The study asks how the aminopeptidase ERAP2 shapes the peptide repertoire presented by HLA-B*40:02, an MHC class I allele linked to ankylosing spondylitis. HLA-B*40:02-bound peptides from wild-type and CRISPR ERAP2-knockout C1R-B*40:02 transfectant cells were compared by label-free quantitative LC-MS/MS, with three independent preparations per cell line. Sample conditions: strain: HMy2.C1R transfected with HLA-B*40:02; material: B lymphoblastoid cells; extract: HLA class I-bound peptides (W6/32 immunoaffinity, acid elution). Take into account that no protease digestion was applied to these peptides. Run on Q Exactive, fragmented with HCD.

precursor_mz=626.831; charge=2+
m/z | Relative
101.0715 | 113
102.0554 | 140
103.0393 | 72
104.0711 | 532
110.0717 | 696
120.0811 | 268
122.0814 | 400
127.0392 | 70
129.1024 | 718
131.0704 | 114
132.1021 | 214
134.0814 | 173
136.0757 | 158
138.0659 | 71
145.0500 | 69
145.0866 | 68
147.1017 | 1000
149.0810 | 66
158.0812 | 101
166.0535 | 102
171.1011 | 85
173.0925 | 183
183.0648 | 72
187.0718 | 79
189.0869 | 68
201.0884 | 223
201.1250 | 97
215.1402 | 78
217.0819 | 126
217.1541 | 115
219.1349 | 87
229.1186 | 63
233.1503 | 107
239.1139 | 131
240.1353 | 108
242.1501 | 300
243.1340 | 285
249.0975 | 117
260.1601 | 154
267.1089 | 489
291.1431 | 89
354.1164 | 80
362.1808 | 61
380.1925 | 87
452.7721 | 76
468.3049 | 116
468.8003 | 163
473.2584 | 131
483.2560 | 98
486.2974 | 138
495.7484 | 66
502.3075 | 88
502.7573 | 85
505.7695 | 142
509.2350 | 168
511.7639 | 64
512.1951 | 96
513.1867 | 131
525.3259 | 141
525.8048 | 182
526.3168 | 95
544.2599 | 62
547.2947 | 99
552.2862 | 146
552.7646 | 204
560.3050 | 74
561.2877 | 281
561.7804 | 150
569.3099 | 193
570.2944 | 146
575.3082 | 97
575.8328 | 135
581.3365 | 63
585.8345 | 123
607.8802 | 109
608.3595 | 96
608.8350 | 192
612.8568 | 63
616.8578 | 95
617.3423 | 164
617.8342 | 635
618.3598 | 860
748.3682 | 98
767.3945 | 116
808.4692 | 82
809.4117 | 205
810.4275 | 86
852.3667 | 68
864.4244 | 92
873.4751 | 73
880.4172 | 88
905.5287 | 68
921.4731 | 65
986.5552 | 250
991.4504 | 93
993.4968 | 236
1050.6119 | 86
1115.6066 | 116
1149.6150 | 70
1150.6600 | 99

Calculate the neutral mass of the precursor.
That works out to 1251.647 Da: (m/z − 1.00728) × 2.

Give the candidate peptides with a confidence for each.
HELEKENLQL [0.99]

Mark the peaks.
110.07 -> imm H, 617.83 -> parent-H2O++, 267.11 -> b2+, 242.15 -> y2-H2O+, 243.13 -> y2-NH3+, 561.29 -> b9++, 986.56 -> y8+, 993.50 -> b8+, 132.10 -> y1+, 552.76 -> b9-NH3++, 509.24 -> b4+, 260.16 -> y2+, 552.29 -> b9-H2O++, 102.06 -> imm E, 239.11 -> a2+, 249.10 -> b2-H2O+, 1115.61 -> y9+, 101.07 -> imm Q, 748.37 -> b6-H2O+, 880.42 -> b7+, 380.19 -> b3+, 873.48 -> y7+, 362.18 -> b3-H2O+